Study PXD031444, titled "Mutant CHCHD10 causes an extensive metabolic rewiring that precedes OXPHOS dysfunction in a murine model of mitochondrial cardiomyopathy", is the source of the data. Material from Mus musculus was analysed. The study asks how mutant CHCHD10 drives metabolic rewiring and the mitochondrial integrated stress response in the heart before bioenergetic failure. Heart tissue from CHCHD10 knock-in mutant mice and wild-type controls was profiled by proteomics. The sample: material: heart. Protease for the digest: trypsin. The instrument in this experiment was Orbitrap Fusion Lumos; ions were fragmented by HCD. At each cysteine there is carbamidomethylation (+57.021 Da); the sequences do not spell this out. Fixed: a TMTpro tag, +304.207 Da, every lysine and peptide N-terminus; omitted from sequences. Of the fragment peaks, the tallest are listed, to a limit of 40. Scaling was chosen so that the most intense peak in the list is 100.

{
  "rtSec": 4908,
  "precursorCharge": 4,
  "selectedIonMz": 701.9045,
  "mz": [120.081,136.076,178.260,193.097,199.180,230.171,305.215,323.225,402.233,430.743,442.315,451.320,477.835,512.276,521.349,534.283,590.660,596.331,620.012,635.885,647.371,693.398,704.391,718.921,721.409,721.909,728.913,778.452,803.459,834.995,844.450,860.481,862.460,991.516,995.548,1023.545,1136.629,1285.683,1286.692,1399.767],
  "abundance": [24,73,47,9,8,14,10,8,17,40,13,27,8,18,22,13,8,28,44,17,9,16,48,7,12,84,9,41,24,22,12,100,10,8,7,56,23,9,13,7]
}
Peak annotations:
136.076: imm. Y
305.215: cleaved tag
442.315: y2(2+)
451.320: y1
477.835: y3(2+)
521.349: y4(2+)
534.283: b2
635.885: y6(2+)
647.371: b3
693.398: y7(2+)
704.391: b4
721.909: y8(2+)
778.452: y9(2+)
803.459: b5
834.995: y10(2+)
860.481: b6
995.548: a7
1023.545: b7
1136.629: b8
Best hit: NDLGVGYLLLGDNDSAKK (confidence 0.99)
Mods: only the fixed ones; Molecular formula: C106[13C]21H209N25[15N]6O38; Calculated mass: 2803.5901 Da; Explained intensity: 63%; Bond coverage: 15 of 17; Source protein: Aspartyl/asparaginyl beta-hydroxylase (Asph, Q8BSY0); Position in protein: 441-458; Measured neutral mass: 2803.589 Da; Order not shown by the fragments: N1-D2, N13-D14